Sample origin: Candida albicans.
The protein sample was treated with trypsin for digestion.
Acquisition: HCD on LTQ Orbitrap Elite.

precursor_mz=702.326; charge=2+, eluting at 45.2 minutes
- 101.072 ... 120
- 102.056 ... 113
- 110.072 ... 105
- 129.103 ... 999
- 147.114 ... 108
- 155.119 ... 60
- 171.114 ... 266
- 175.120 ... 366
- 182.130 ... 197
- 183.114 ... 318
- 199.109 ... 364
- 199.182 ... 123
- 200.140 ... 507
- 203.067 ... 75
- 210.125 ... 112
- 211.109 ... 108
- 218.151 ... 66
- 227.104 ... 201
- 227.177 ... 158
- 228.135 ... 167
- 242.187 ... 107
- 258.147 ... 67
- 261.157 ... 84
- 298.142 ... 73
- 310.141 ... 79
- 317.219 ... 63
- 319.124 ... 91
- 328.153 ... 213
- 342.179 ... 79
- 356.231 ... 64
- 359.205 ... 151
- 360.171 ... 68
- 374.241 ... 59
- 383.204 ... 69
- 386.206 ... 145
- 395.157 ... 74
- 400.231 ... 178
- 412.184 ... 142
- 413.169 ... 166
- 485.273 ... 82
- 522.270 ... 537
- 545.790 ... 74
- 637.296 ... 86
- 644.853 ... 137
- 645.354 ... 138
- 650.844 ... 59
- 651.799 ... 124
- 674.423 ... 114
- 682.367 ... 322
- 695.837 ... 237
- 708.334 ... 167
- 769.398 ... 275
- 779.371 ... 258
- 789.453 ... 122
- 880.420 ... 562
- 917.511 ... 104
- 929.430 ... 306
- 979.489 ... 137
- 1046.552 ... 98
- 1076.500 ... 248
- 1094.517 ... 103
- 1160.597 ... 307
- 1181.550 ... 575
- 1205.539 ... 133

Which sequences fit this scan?
* TPEFC[+57.0215]SPNAPQR, very high

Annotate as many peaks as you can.
y1 at 175.120 | b2 at 199.109 | y6 at 682.367 | y8 at 929.430 | y7 at 769.398 | a2 at 171.114 | y9 at 1076.500 | b3 at 328.153 | y3 at 400.231 | y10 at 1205.539 | y11(2+) at 651.799 | Imm-Q at 101.072 | Imm-E at 102.056 | b3-18 at 310.141 | y3-17 at 383.204
Probable co-eluting peptide: IKNEQDATLTLR (2+, m/z 701.39): b2 at 242.187 | b3 at 356.231 | b4 at 485.273 | y6 at 674.423 | y7 at 789.453 | y8 at 917.511 | y9 at 1046.552 | y10 at 1160.597